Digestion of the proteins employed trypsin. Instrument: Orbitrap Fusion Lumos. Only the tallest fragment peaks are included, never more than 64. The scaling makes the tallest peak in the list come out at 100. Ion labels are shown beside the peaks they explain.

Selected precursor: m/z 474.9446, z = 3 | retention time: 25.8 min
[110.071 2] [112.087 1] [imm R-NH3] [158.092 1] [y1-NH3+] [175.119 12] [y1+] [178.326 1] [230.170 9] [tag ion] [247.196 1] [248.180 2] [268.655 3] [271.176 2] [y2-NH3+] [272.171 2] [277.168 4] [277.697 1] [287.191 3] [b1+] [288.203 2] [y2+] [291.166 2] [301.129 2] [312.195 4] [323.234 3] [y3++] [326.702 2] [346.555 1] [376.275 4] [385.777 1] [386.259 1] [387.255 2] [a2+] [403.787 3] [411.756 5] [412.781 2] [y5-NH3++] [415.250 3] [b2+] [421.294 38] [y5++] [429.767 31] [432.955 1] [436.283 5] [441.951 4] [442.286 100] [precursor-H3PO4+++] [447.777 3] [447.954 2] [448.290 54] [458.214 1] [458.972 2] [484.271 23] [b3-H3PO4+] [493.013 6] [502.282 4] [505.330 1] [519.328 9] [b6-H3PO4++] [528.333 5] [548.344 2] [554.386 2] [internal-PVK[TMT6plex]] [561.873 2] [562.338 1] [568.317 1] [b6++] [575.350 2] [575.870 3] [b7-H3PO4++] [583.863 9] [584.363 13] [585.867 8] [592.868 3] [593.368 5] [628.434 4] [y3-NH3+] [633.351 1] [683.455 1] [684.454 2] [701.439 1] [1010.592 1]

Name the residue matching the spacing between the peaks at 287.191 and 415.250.
Gap 128.059: glutamine (Q), residue mass 128.059.

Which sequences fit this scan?
[TMT6plex]-GQS[Phospho]PVK[TMT6plex]IR, very strong

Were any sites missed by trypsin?
The count is 1, after K6.

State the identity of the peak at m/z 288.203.
m/z 288.203 is identified as y2+, representing the last 2 residues (IR), charge 1+.

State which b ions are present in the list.
b1, b2 and b6.